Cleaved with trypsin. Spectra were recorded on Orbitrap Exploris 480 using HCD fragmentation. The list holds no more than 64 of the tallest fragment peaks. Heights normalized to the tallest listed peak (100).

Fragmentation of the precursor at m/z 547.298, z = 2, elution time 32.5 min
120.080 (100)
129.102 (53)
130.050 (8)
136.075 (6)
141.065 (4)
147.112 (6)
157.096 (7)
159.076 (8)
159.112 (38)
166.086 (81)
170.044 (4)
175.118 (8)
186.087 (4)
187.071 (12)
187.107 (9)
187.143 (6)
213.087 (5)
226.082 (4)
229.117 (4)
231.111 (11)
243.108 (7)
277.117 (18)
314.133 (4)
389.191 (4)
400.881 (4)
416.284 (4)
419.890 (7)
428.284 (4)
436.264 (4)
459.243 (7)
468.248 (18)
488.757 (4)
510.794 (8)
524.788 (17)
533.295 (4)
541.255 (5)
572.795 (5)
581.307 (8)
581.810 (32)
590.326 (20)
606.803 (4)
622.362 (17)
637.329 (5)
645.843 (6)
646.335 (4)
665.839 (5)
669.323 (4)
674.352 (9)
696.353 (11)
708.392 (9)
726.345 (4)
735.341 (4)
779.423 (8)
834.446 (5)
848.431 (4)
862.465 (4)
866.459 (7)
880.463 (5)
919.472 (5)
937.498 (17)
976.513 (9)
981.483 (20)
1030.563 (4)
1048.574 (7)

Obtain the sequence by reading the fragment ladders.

For the precursor at m/z 547.298 in charge state 2+, the neutral mass is 1092.581 Da.

For the y series, read from the C-terminus and start from water plus a proton (19.018):
y1 147.112: +128.094 = K
y? 416.284: +269.172 = a gap (could be L/I + R, in either order)
y? 708.392: +292.108 = a gap (could be E + Y, in either order)
y? 779.423: +71.031 = A
y? 880.463: +101.040 = T
y? 937.498: +57.035 = G
MH+ - last y ion: 156.09 = a gap (could be R, or G + V, in either order)

b ladder, starting at 1.007 for a proton, read from the N-terminus:
b? 157.096: +156.089 = a gap (could be R, or G + V, in either order)
b? 735.341: +578.245 = residues not identified by this step
b? 848.431: +113.090 = L/I
From the end of the b ladder to the whole peptide (MH+, less water): 227.15 = a gap (could be A + R, or K + V, in either order)

Across the two ladders, b 735.341 to the complement of y 416.284: 57.03 = G
Across the two ladders, b 848.431 to the complement of y 147.112: 99.05 = V

These steps get as far as [156.089]GTA[292.108]GLVK, leaving the gaps open. Each L may be isoleucine.

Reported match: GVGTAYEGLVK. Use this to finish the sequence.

The gap of 156.089 is GV, calculated 156.090.
The gap of 292.108 is YE, calculated 292.106.
Its calculated mass is 1092.582 Da, and the precursor gives 1092.581.

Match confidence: 99%
Identified fragments: 129.102 (a2), 937.498 (y9), 708.392 (y6), 779.423 (y7), 157.096 (b2), 147.112 (y1), 136.075 (Imm-Y), 919.472 (y9-H2O), 880.463 (y8), 862.465 (y8-H2O), 735.341 (b8), 416.284 (y4), 848.431 (b9)